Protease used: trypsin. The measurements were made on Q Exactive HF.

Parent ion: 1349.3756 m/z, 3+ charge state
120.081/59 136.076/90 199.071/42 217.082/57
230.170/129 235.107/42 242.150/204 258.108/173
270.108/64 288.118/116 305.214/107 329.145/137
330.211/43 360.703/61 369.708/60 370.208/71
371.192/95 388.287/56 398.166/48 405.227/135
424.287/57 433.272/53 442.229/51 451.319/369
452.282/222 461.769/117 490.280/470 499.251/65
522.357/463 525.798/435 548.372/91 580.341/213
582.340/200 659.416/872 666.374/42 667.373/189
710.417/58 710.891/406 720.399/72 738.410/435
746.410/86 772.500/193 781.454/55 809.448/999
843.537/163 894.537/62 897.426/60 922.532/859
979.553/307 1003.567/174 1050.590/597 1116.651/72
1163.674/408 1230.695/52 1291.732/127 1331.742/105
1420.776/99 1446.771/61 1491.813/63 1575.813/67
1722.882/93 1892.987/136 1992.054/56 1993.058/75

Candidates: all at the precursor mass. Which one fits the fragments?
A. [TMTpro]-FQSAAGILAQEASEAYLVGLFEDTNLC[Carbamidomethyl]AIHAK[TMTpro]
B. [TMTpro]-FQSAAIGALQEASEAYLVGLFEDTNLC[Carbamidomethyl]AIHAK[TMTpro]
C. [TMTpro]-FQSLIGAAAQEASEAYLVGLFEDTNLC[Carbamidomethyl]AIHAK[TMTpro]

[TMTpro]-FQSAAIGALQEASEAYLVGLFEDTNLC[Carbamidomethyl]AIHAK[TMTpro], listed as B. Series b and y, matched ions: 26 for A, 28 for B and 23 for C.

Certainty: 99%
Assignments: b5 = 809.448; y3 = 659.416; b6 = 922.532; b8 = 1050.590; y2 = 522.357; b4 = 738.410; b9 = 1163.674; y1 = 451.319; b7 = 979.553; b1 = 452.282; b2 = 580.341; int. LQ = 242.150; y4 = 772.500; b3 = 667.373; y6 = 1003.567; int. QE = 258.108; y5 = 843.537; int. QEA = 329.145; y14 = 1892.987; b10 = 1291.732; int. EAS = 288.118; tag ion = 305.214; y9 = 1331.742; b11 = 1420.776; int. LQE = 371.192; y12 = 1722.882; immonium Y = 136.076; y15 isotope = 1993.058; b4-H2O = 720.399; y7 = 1116.651; int. GALQ = 370.208; y11 = 1575.813; int. EAS-H2O = 270.108; b12 = 1491.813; a6 = 894.537; y10 = 1446.771; immonium F = 120.081; a4 = 710.417; a1 = 424.287; int. SE = 217.082; y15 = 1992.054; a5 = 781.454; y8 = 1230.695; int. ALQE = 442.229; y3++ = 330.211; int. AY = 235.107; y9++ = 666.374; int. SE-H2O = 199.071